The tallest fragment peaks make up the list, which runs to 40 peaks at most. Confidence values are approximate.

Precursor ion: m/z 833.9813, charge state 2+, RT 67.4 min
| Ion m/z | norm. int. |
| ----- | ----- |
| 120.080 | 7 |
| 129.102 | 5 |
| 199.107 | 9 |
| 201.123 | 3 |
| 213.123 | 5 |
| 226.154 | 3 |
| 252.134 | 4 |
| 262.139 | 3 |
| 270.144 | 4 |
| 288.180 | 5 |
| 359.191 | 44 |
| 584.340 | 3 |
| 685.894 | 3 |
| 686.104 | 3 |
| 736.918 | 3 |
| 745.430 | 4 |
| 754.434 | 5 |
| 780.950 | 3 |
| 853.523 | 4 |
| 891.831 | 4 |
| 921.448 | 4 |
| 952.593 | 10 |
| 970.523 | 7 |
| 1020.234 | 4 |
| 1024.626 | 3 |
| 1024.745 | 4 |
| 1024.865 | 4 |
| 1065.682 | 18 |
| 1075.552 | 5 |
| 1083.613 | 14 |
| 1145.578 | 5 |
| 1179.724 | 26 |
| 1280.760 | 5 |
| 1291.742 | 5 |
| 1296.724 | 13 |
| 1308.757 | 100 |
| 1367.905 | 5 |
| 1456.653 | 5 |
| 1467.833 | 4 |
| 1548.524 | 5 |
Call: ISGLNVLRVINEPTAA
Probability correct: 99%
PTMs: none
Calculated monoisotopic mass: 1665.9414 Da
Explained intensity: 73%
Bonds covered: 10 of 15
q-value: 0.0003
Protein: Stress-70 protein, mitochondrial (HSPA9, Q3ZCH0)
Organism: Bos taurus
Residues the ladder does not order: I1-S2, G3-L4, N5-V6, T14-A16
Ion assignments:
internal-PT: 199.11
b2+: 201.12
internal-PTA-H2O: 252.13
y3+: 262.14
internal-PTA: 270.14
y4+: 359.19
b6+: 584.34
b8+: 853.52
b9+: 952.59
y9+: 970.52
b10+: 1065.68
y10+: 1083.61
b11+: 1179.72
a12+: 1280.76
b12-NH3+: 1291.74
y12+: 1296.72
b12+: 1308.76

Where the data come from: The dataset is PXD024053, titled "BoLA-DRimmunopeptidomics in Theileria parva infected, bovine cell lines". Material from Bos taurus was analysed. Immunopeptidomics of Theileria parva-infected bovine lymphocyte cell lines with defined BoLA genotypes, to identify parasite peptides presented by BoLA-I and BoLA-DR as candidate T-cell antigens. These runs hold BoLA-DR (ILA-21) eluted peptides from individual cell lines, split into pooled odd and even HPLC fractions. Protease digestion: not performed.